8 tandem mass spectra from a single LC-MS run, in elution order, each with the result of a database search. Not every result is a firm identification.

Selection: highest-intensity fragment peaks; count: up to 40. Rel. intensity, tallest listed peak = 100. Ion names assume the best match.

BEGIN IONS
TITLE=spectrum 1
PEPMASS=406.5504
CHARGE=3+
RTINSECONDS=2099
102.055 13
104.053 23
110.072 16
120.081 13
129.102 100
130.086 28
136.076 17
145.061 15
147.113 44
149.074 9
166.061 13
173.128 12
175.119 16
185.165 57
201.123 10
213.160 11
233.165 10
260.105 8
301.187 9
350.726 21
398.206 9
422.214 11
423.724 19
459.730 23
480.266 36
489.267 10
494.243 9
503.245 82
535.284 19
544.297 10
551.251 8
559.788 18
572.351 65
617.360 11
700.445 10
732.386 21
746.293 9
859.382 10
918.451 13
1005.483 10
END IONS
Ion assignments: 102.055 imm. E | 129.102 y1-H2O | 130.086 y1-NH3 | 145.061 internal SG | 147.113 y1 | 173.128 internal LS-CO | 185.165 a2 | 201.123 internal LS | 213.160 b2 | 422.214 y7-H2O++ | 459.730 y8++ | 489.267 y4 | 494.243 y9-H2O++ | 503.245 y9++ | 559.788 y10++ | 617.360 y5 | 732.386 y6 | 918.451 y8 | 1005.483 y9
First choice: VLSGEDKS[+27.9949]NIK
Confidence: probable, 85%
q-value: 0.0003

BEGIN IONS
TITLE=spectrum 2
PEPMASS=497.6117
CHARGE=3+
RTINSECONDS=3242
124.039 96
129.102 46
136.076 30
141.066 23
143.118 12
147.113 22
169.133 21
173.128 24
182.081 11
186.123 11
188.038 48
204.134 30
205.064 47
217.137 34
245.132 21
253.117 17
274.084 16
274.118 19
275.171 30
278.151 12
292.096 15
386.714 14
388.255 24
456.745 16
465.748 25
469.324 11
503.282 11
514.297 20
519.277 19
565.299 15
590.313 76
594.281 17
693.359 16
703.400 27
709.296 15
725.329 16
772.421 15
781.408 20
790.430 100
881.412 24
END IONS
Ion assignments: 129.102 y1-H2O | 136.076 imm. Y | 147.113 y1 | 173.128 a2 | 514.297 b4 | 519.277 y5 | 781.408 y7
First choice: TVK[+57.0215]QPVYVADVSK
Confidence: outside chance, 25%
Other contenders: [+57.0215]-TVKQPVYVADVSK, outside chance, 10%
Too few site-determining ions to place the modification firmly.

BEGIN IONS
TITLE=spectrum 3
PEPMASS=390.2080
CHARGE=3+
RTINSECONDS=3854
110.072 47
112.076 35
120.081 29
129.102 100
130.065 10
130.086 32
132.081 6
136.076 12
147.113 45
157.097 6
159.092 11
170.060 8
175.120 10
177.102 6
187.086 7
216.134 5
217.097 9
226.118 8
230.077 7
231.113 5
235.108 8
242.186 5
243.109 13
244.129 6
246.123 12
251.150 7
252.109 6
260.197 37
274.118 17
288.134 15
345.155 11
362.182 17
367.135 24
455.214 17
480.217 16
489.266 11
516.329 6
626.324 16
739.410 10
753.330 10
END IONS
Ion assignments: 110.072 imm. H | 129.102 a1 | 130.086 y1-NH3 | 147.113 y1 | 157.097 b1 | 159.092 imm. W | 216.134 a2 | 226.118 b2-H2O | 230.077 internal ND | 242.186 y2-H2O | 244.129 b2 | 246.123 internal SW-CO | 251.150 internal LH | 252.109 internal HN | 260.197 y2 | 274.118 internal SW | 367.135 internal HND | 455.214 b7++ | 480.217 internal LHND | 489.266 y4 | 626.324 y5 | 739.410 y6
First choice: [+27.9949]-KSWLHNDLK
Confidence: favoured, 70%
Other contenders: KS[+27.9949]WLHNDLK, outside chance, 15%; K[+27.9949]SWLHNDLK, outside chance, 5%
Too few site-determining ions to place the modification firmly.

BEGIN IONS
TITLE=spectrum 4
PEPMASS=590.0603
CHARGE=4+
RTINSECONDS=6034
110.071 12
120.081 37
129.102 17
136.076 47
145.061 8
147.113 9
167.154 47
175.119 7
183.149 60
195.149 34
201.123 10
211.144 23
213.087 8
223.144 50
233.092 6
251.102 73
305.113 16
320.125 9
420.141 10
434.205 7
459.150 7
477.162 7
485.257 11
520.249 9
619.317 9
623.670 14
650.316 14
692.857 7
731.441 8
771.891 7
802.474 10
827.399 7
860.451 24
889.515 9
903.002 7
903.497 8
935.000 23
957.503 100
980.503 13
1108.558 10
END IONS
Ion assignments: 110.071 imm. H | 129.102 y1-H2O | 136.076 imm. Y | 147.113 y1 | 251.102 a2 | 520.249 internal PDVAH | 619.317 internal PDVAHV | 623.670 y17+++ | 731.441 y6 | 802.474 y7 | 889.515 y8 | 903.002 y17-CH4SO++ | 903.497 y17-CH4SO++ isotope | 935.000 y17++
First choice: DYPLPDVAHVTM[+15.9949]LSASQK[+57.0215]ALK
Confidence: outside chance, 35%

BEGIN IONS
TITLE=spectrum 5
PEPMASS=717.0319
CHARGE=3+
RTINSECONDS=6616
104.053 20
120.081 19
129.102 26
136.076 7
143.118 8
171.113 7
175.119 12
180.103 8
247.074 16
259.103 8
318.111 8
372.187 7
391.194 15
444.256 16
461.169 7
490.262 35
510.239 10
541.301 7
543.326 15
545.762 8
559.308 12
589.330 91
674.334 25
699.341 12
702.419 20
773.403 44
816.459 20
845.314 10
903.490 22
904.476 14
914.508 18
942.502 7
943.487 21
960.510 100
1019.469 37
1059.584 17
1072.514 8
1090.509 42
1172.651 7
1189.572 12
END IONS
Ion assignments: 104.053 imm. M | 143.118 internal AV-CO | 171.113 internal AV | 175.119 y1 | 180.103 b3++ | 247.074 internal MD | 259.103 internal GSN | 318.111 internal MDA | 372.187 internal GSNI | 391.194 y3 | 461.169 internal DVMD | 490.262 y4 | 510.239 b9++ | 541.301 b5-H2O | 545.762 b10++ | 559.308 b5 | 589.330 y5 | 674.334 b6 | 702.419 y6 | 773.403 b7 | 816.459 y7 | 903.490 y8 | 942.502 y9-H2O | 943.487 y9-NH3 | 960.510 y9 | 1019.469 b9 | 1059.584 y10 | 1090.509 b10 | 1189.572 b11
First choice: KTESIDVMDAVGSNIVVS[+27.9949]TR
Confidence: uncertain, 55%
Other contenders: KTESIDVMDAVGSNIVVST[+27.9949]R, outside chance, 35%
Too few site-determining ions to place the modification firmly.

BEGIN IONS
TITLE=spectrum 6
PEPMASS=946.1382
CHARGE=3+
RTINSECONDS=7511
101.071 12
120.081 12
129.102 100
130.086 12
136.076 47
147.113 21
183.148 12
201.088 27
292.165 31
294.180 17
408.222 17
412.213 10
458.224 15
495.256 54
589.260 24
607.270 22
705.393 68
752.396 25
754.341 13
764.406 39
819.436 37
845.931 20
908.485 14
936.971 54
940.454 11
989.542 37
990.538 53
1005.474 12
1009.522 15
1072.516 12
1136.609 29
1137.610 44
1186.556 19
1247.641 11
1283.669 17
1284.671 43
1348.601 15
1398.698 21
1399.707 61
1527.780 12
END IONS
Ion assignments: none
First choice: unidentified

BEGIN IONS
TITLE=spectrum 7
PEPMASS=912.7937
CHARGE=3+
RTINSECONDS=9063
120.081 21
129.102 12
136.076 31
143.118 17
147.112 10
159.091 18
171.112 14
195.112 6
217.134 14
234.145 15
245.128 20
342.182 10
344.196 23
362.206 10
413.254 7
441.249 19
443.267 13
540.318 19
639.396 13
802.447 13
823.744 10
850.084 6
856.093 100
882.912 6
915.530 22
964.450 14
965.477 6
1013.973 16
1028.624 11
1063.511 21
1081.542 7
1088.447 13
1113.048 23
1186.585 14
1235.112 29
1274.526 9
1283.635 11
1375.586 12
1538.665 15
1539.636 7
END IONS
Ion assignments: 120.081 imm. F | 129.102 y1-H2O | 136.076 imm. Y | 143.118 a2 | 147.112 y1 | 159.091 imm. W | 171.112 b2 | 195.112 internal PP | 217.134 internal PF-CO | 234.145 y2 | 245.128 internal PF | 342.182 internal PPF | 344.196 y3-H2O | 362.206 y3 | 441.249 internal PPFV | 443.267 internal PFVV | 540.318 internal PPFVV | 823.744 y20+++ | 856.093 y21+++ | 882.912 y14++ | 964.450 y15++ | 1013.973 y16++ | 1063.511 y17++ | 1088.447 y9 | 1113.048 y18++ | 1186.585 y19++ | 1235.112 y20++ | 1274.526 y10 | 1283.635 y21++ | 1375.586 y11 | 1538.665 y12
First choice: VAPPFVVVYLIYTWGNQEFEQSK, carrying a sodium ion in place of a proton (+21.982 Da) at an undetermined site
Confidence: probable, 90%

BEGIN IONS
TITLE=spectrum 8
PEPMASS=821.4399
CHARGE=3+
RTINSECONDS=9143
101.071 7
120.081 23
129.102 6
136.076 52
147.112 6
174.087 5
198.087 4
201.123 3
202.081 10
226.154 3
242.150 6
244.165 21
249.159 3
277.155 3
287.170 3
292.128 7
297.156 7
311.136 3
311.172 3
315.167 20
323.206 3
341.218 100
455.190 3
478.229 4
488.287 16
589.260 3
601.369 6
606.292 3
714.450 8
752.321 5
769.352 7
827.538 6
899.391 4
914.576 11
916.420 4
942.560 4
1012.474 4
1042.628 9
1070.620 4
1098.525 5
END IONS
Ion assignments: 101.071 imm. Q | 120.081 imm. F | 129.102 y1-H2O | 136.076 imm. Y | 147.112 y1 | 174.087 a2 | 201.123 internal SL | 202.081 b2 | 226.154 y2-H2O | 242.150 internal LQ | 244.165 y2 | 249.159 internal LY-CO | 277.155 internal LY | 287.170 a3 | 292.128 internal YQ | 297.156 b3-H2O | 311.136 internal YF | 315.167 b3 | 323.206 y3-H2O | 341.218 y3 | 455.190 internal YQY | 478.229 b4 | 488.287 y4 | 589.260 b5-NH3 | 601.369 y5 | 606.292 b5 | 714.450 y6 | 752.321 b6-NH3 | 769.352 b6 | 827.538 y7 | 899.391 b7-NH3 | 916.420 b7 | 942.560 y8 | 1012.474 b8-NH3 | 1070.620 y9 | 1098.525 b9-H2O
First choice: NSLYQYFLSYLQS[+27.9949]LLLFPPK
Confidence: uncertain, 60%
Other contenders: NSLYQYFLS[+27.9949]YLQSLLLFPPK, outside chance, 20%
Too few site-determining ions to place the modification firmly.

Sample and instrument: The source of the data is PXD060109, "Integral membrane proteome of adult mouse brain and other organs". The analysed material came from Mus musculus. Conditions of this sample: genotype: wild type; material: heart; extract: integral membrane fraction (carbonate-extracted); time: adult. Peptides were produced with trypsin as the protease.